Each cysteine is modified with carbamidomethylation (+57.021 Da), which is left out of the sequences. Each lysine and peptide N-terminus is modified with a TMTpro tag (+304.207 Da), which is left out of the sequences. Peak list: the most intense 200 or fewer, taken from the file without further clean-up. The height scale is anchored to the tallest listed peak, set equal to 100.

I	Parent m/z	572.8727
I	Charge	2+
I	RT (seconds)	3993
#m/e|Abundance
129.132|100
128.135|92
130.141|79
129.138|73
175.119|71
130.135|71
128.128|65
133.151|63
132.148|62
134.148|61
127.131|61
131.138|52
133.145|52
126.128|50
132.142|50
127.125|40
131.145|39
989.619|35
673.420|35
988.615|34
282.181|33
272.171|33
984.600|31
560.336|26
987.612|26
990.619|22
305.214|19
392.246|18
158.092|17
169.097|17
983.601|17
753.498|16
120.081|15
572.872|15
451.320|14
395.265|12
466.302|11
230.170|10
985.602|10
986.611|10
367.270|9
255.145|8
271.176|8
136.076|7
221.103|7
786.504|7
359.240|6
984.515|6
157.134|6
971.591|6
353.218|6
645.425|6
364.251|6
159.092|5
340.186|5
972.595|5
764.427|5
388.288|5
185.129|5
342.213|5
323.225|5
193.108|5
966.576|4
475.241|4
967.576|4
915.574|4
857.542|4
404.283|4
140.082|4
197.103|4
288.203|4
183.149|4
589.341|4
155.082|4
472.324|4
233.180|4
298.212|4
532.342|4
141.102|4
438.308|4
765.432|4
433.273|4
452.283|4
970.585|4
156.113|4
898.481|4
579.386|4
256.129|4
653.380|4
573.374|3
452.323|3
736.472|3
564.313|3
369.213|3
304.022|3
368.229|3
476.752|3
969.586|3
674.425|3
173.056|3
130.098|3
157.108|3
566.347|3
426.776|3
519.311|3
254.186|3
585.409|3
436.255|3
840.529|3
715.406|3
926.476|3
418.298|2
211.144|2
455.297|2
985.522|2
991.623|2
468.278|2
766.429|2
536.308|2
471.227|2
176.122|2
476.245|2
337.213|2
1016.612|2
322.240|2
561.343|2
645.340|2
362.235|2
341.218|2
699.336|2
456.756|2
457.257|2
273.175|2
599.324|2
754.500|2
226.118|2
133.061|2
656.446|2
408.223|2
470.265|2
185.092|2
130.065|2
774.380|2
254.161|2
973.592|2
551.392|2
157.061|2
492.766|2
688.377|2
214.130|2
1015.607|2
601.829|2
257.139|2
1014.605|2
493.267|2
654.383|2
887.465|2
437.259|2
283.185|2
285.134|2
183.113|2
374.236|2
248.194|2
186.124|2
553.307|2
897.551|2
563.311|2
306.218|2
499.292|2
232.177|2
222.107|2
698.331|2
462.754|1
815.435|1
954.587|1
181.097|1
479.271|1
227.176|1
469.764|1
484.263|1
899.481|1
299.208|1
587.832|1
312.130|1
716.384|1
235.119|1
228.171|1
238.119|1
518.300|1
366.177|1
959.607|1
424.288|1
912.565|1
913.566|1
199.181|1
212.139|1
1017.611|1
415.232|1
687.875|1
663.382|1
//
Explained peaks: tag reporter at 126.128, tag reporter at 127.125, tag reporter at 127.131, tag reporter at 128.128, tag reporter at 128.135, tag reporter at 129.132, tag reporter at 129.138, tag reporter at 130.135, tag reporter at 130.141, tag reporter at 131.138, tag reporter at 131.145, tag reporter at 132.142, tag reporter at 132.148, tag reporter at 133.145, tag reporter at 133.151, tag reporter at 134.148, y_1-18 at 157.108, y_1-17 at 158.092, y_1 at 175.119, y_1 13C at 176.122, y_2-17 at 271.176, internal PAL at 282.181, internal PAL 13C at 283.185, y_2 at 288.203, internal ALI at 298.212, cleaved tag at 305.214, cleaved tag 13C at 306.218, y_3-17 at 342.213, y_3 at 359.240, a_1 at 364.251, b_1 at 392.246, internal PALI at 395.265, y_4-17 at 455.297, internal PALIA at 466.302, y_4 at 472.324, a_3 at 532.342, b_3 at 560.336, b_3 13C at 561.343, precursor^2+ at 572.872, precursor^2+ 13C at 573.374, internal PALIAL at 579.386, y_5 at 585.409, a_4 at 645.425, y_6 at 656.446, b_4 at 673.420, b_4 13C at 674.425, y_7-17 at 736.472, y_7 at 753.498, y_7 13C at 754.500, b_5 at 786.504, b_6 at 857.542
Interpretation: SPALIALR
Reliability: 99%
Other candidates: none found
Formula: C46[13C]7H94N12[15N]2O13
Precursor error: +0.7 ppm
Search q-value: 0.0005

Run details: The sample was taken from Rattus norvegicus. Experimental condition: strain: Wistar (RjHan:WI), male; material: liver; fraction: 2. Digestion protease: trypsin. Instrument = Q Exactive HF; fragmentation = HCD.